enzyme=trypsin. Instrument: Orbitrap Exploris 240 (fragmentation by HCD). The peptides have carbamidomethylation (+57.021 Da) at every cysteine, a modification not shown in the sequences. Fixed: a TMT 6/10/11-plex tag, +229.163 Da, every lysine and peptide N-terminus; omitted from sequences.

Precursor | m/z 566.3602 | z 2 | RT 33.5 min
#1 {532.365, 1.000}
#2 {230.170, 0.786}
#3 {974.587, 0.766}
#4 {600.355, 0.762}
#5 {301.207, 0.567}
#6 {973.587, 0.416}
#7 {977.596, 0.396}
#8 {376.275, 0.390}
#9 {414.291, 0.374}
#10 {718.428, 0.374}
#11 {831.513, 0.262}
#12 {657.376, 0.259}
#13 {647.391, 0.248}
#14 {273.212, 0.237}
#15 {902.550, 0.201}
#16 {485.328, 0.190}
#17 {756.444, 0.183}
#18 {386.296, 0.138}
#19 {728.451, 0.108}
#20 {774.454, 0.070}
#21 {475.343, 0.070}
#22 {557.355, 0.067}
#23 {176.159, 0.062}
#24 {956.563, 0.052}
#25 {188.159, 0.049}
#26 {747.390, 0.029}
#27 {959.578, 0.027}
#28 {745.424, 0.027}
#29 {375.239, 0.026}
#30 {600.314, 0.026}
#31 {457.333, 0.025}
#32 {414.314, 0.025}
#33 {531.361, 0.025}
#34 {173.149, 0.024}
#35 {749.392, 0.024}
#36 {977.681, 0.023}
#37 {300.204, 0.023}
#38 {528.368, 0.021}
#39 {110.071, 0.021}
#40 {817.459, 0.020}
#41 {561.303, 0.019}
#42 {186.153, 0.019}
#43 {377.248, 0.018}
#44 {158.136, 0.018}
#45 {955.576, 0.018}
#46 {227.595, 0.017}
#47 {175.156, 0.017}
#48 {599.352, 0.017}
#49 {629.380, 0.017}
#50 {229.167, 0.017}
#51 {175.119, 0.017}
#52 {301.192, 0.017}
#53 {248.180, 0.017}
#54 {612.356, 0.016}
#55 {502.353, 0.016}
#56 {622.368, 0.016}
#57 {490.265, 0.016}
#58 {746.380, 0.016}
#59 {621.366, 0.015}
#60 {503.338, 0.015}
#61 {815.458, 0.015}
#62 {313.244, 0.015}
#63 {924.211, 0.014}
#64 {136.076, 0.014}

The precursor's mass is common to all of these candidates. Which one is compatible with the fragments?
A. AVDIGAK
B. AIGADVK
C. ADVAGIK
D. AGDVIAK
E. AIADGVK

Pick E, AIADGVK. Number of matched b and y ions: 4 for A, 8 for B, 4 for C, 4 for D and 12 for E.

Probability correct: 99%
Interpreted peaks:
tag ion 230.170
a1+ 273.212
b1+ 301.207
y1+ 376.275
a2+ 386.296
b2+ 414.291
a3+ 457.333
y2+ 475.343
b3+ 485.328
y3+ 532.365
p-H2O++ 557.355
b4+ 600.355
y4-H2O+ 629.380
y4+ 647.391
b5+ 657.376
y5+ 718.428
a6+ 728.451
b6+ 756.444
y6+ 831.513